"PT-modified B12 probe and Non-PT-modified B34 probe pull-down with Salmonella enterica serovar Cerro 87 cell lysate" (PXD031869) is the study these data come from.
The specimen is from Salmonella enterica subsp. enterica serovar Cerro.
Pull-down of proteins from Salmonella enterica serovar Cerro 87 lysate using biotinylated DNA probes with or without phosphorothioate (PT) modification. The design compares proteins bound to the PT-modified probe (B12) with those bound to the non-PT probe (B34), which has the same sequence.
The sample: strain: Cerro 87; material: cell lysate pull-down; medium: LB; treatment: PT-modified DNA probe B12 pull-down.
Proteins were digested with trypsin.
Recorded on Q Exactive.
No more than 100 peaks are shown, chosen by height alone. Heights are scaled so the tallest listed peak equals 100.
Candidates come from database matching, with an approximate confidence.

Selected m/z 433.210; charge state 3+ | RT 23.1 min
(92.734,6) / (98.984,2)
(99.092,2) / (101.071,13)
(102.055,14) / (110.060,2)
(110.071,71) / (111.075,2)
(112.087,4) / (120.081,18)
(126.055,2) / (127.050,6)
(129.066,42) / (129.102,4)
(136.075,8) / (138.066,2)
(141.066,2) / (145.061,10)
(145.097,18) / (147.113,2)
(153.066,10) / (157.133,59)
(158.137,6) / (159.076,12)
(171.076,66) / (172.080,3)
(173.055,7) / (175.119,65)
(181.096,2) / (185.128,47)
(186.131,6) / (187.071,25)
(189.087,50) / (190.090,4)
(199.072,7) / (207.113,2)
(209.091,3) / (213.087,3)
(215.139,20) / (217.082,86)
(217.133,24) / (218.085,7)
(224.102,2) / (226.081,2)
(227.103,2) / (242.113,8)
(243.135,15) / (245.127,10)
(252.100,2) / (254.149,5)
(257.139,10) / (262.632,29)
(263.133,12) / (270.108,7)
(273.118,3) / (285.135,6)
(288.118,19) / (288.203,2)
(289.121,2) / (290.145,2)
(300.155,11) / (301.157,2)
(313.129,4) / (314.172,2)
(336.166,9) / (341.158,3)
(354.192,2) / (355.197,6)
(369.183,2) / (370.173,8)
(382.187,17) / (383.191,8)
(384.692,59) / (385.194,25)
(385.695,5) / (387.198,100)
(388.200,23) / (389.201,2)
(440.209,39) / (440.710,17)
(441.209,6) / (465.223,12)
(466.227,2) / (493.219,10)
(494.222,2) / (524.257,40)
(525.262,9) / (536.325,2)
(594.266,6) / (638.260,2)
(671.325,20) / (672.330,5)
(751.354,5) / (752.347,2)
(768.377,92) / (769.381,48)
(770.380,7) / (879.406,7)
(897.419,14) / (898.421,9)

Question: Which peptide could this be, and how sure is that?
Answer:
- TDALEPFHPDR	secure

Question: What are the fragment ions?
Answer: 175.119 -> y1, 290.145 -> y2, 387.198 -> y3, 524.257 -> y4, 262.632 -> y4 2+, 671.325 -> y5, 336.166 -> y5 2+, 768.377 -> y6, 384.692 -> y6 2+, 897.419 -> y7, 217.082 -> b2, 288.118 -> b3, 273.118 -> y2-NH3, 370.173 -> y3-NH3, 751.354 -> y6-NH3, 879.406 -> y7-H2O, 440.209 -> y7-H2O 2+, 199.072 -> b2-H2O, 270.108 -> b3-H2O, 189.087 -> a2, 157.133 -> internal-AL-CO, 159.076 -> internal-DA-CO, 185.128 -> internal-AL, 187.071 -> internal-DA, 209.091 -> internal-EP-H2O, 213.087 -> internal-PD, 215.139 -> internal-LE-CO, 217.133 -> internal-PF-CO, 227.103 -> internal-EP, 243.135 -> internal-LE, 245.127 -> internal-PF, 257.139 -> internal-FH-CO, 285.135 -> internal-FH, 300.155 -> internal-DAL, 314.172 -> internal-ALE, 382.187 -> internal-PFH, 594.266 -> internal-PFHPD, 102.055 -> immonium E, 110.071 -> immonium H, 112.087 -> immonium R-NH3, 120.081 -> immonium F, 111.075 -> immonium H M+1, 158.137 -> internal-AL-CO M+1, 186.131 -> internal-AL M+1, 190.090 -> a2 M+1, 218.085 -> b2 M+1, 263.133 -> y4 2+ M+1, 289.121 -> b3 M+1, 301.157 -> internal-DAL M+1, 383.191 -> internal-PFH M+1, 385.194 -> y6 2+ M+1, 385.695 -> y6 2+ M+2, 388.200 -> y3 M+1, 389.201 -> y3 M+2, 440.710 -> y7-H2O 2+ M+1, 441.209 -> y7-H2O 2+ M+2, 525.262 -> y4 M+1, 672.330 -> y5 M+1, 769.381 -> y6 M+1, 770.380 -> y6 M+2, 898.421 -> y7 M+1

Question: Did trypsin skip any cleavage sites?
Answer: Missed cleavages: none.